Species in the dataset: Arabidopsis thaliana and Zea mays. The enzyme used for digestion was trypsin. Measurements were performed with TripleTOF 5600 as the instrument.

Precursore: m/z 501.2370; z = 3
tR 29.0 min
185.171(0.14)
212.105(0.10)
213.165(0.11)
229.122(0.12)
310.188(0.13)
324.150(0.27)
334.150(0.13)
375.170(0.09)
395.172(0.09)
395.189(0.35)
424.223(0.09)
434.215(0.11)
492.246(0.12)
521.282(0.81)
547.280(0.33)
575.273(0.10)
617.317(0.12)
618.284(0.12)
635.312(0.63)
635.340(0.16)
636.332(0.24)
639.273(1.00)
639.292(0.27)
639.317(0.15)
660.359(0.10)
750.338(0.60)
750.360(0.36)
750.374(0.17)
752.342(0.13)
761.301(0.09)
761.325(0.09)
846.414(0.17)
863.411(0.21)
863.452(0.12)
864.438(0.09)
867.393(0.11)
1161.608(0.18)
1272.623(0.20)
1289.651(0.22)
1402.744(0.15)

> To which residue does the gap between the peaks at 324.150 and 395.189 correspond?
Peak-to-peak difference 71.039; matches alanine (A), residue mass 71.037.

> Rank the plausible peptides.
WHAPM[Oxidation]IDNPNYK [0.99]

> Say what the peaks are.
212.11 internal NP, 229.12 internal ID, 310.19 y2, 324.15 b2, 375.17 internal PNY, 395.19 b3, 424.22 y3, 434.22 b7 2+, 492.25 b4, 521.28 y4, 575.27 b5-CH4SO, 618.28 y5-NH3, 635.31 y5, 639.27 b5, 750.34 y6, 752.34 b6, 846.41 y7-NH3, 863.41 y7, 867.39 b7